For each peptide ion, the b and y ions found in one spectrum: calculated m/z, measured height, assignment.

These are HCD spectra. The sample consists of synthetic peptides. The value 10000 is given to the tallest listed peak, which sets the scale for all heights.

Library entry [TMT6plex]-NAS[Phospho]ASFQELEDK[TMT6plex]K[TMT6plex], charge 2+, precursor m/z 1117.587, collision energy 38
344.21 4700 "b1"
376.28 2500 "y1"
415.25 3301 "b2"
674.40 400 "y7(2+)"
733.53 10000 "y2"
747.93 400 "y8(2+)"
791.45 300 "y9(2+)"
826.97 600 "y10(2+)"
848.56 1899 "y3"
977.60 1200 "y4"
1090.69 1200 "y5"
1219.73 700 "y6"
1494.86 300 "y8"
1581.89 500 "y9"

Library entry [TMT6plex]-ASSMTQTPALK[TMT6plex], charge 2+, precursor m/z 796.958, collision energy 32
301.21 2300 "b1"
376.28 5298 "y1"
388.24 1400 "b2"
475.27 2000 "b3"
489.36 1899 "y2"
560.40 500 "y3"
606.31 2300 "b4"
657.45 10000 "y4"
707.36 2100 "b5"
758.50 2800 "y5"
835.42 3601 "b6"
886.56 1100 "y6"
936.47 5601 "b7"
987.60 1801 "y7"
1033.52 100 "b8"
1104.56 1300 "b9"
1118.64 800 "y8"
1205.68 1000 "y9"
1217.64 1500 "b10"
1292.71 1400 "y10"

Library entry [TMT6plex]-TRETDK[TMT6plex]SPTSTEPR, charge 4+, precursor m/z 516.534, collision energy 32
175.12 400 "y1"
272.17 6099 "y2"
308.68 100 "b3(2+)"
397.24 300 "b6(3+)"
416.72 1100 "b5(2+)"
426.25 300 "b7(3+)"
492.28 300 "b9(3+)"
521.29 200 "b10(3+)"
554.97 500 "b11(3+)"
597.99 10000 "b12(3+)"
616.35 800 "y9(2+)"
630.34 600 "b13(3+)"
673.86 100 "y10(2+)"
690.34 100 "y6"
724.38 100 "y11(2+)"
787.39 300 "y7"
832.44 100 "b5"
874.43 100 "y8"

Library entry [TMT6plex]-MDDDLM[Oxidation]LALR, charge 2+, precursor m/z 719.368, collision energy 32
175.12 5498 "y1"
288.20 500 "y2"
359.24 500 "y3"
361.21 1700 "b1"
472.32 900 "y4"
476.24 3799 "b2"
591.26 5200 "b3"
706.29 10000 "b4"
732.44 3101 "y6"
819.38 3301 "b5"
847.47 1600 "y7"
962.50 1500 "y8"
966.41 2300 "b6"
1077.52 700 "y9"
1079.49 700 "b7"
1150.53 1400 "b8"
1263.62 1100 "b9"

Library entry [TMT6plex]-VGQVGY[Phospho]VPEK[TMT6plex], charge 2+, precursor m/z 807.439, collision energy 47
329.24 6099 "b1"
376.28 7300 "y1"
386.26 5698 "b2"
505.32 1300 "y2"
514.32 9800 "b3"
602.37 10000 "y3"
613.39 2700 "b4"
670.41 6401 "b5"
701.44 1300 "y4"
913.44 2100 "b6"
1001.49 300 "y6"
1012.51 300 "b7"

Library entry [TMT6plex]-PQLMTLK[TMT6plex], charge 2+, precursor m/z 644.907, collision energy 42
327.22 500 "b1"
376.28 8799 "y1"
455.28 10000 "b2"
489.36 3899 "y2"
568.37 6201 "b3"
590.41 4800 "y3"
699.41 4399 "b4"
721.45 3701 "y4"
800.45 2800 "b5"
834.53 1700 "y5"
913.54 1000 "b6"
962.59 500 "y6"

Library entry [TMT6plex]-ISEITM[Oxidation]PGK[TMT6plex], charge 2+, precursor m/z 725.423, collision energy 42
343.25 4600 "b1"
376.28 2600 "y1"
430.29 2400 "b2"
433.30 800 "y2"
530.35 10000 "y3"
559.33 7300 "b3"
672.41 2900 "b4"
773.46 2700 "b5"
778.43 100 "y5"

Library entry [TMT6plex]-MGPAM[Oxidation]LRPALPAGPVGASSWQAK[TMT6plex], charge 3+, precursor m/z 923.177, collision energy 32
361.21 3333 "b1"
376.28 10000 "y1"
447.31 6665 "y2"
575.37 6665 "y3"
742.91 3333 "y13(2+)"
761.45 3333 "y4"
848.48 6665 "y5"
935.51 6665 "y6"
1063.57 6665 "y8"

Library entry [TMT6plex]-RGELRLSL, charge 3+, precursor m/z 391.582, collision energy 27
132.10 10000 "y1"
193.64 4092 "b1(2+)"
219.13 8637 "y2"
222.15 1819 "b2(2+)"
286.67 8183 "b3(2+)"
343.21 1819 "b4(2+)"
421.26 1819 "b5(2+)"
488.32 2727 "y4"
601.40 3183 "y5"
730.45 455 "y6"
787.47 909 "y7"

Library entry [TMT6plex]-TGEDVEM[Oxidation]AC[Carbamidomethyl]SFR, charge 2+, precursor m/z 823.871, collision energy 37
175.12 4299 "y1"
322.19 1100 "y2"
331.22 2400 "b1"
388.24 1100 "b2"
409.22 1200 "y3"
517.28 2000 "b3"
569.25 700 "y4"
632.31 10000 "b4"
640.29 1899 "y5"
731.38 3501 "b5"
787.32 200 "y6"
860.42 5498 "b6"
1007.46 500 "b7"
1078.49 400 "b8"
1316.52 300 "y11"
1472.62 100 "b11"